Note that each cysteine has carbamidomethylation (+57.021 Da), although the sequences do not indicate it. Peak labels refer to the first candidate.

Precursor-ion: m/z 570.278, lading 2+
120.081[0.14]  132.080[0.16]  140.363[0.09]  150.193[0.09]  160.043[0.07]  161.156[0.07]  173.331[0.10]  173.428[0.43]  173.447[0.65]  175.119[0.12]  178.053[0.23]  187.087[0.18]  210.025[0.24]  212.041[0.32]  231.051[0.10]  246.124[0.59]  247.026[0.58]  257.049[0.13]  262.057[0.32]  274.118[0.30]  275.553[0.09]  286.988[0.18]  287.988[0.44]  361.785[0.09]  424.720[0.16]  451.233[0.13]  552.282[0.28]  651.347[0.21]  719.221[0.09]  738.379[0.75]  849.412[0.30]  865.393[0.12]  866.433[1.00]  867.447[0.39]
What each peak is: imm. F at 120.081, y1 at 175.119, a2 at 246.124, b2 at 274.118, y7-H2O²⁺ at 424.720, y3 at 451.233, y4 at 552.282, y5 at 651.347, y6 at 738.379, y7-NH3 at 849.412, y7 at 866.433
Possible identities:
#1 SWQSVTFER, high, 99%
Modifications: none
Matched intensity: 44%
Backbone bonds with an ion: 6 of 8
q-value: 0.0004
Neutral mass: 1138.541 Da
Residues the ladder does not order: S1-W2, F7-E8

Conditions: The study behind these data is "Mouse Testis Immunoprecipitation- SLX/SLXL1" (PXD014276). organism=Mus musculus. Recorded for this sample: material: testis lysate; treatment: SLX/SLXL1 antibody immunoprecipitation. The proteins were cleaved with trypsin. The experiment used HCD for fragmentation.